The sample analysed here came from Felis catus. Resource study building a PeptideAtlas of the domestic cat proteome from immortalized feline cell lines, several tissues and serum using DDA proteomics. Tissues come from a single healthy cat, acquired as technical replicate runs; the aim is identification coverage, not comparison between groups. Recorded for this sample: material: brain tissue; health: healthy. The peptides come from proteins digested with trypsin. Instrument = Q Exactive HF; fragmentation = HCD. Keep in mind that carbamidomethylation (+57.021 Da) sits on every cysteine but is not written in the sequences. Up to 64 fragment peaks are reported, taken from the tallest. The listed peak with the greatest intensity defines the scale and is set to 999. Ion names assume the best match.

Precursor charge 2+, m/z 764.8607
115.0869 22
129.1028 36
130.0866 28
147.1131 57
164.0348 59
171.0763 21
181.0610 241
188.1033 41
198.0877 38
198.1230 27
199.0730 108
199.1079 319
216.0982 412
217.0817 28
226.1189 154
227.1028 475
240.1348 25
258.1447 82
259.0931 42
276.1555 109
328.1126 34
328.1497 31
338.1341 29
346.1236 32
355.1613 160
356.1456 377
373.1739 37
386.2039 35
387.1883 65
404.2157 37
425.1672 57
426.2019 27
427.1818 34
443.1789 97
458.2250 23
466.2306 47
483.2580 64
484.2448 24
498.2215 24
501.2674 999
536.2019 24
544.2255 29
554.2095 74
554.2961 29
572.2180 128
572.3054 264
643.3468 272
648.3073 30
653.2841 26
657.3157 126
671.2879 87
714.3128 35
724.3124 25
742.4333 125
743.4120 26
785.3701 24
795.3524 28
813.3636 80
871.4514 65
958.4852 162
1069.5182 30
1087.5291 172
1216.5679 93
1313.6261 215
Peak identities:
147.1131	y1
276.1555	y2
404.2157	y3
501.2674	y4
572.3054	y5
643.3468	y6
871.4514	y8
958.4852	y9
1087.5291	y10
1216.5679	y11
1313.6261	y12
657.3157	y12^2
216.0982	b2
129.1028	y1-H2O
130.0866	y1-NH3
258.1447	y2-H2O
386.2039	y3-H2O
387.1883	y3-NH3
483.2580	y4-H2O
484.2448	y4-NH3
554.2961	y5-H2O
1069.5182	y10-H2O
648.3073	y12-H2O^2
198.0877	b2-H2O
199.0730	b2-NH3
425.1672	b4-NH3
554.2095	b5-NH3
188.1033	a2
198.1230	int(QP-CO)
199.1079	int(PE-CO)
217.0817	int(ES)
226.1189	int(QP)
227.1028	int(PE)
240.1348	int(AAP)
259.0931	int(EE)
328.1126	int(EES-H2O)
338.1341	int(PEE-H2O)
346.1236	int(EES)
355.1613	int(QPE)
356.1456	int(PEE)
426.2019	int(APQE)
443.1789	int(PEES)
572.2180	int(PEESE)
671.2879	int(PEESEV)
Potential peptides:
#1 SQPEESEVAAPQEK (99%)
PTMs: none; Chemical formula: C63H101N17O27; Intensity explained: 86%; Bonds covered: 11 of 13; Protein: Amphiphysin (AMPH, A0ABI7X3D8); Protein positions: 1101-1114; Species: Felis catus; Order not shown by the fragments: S1-Q2, E7-V8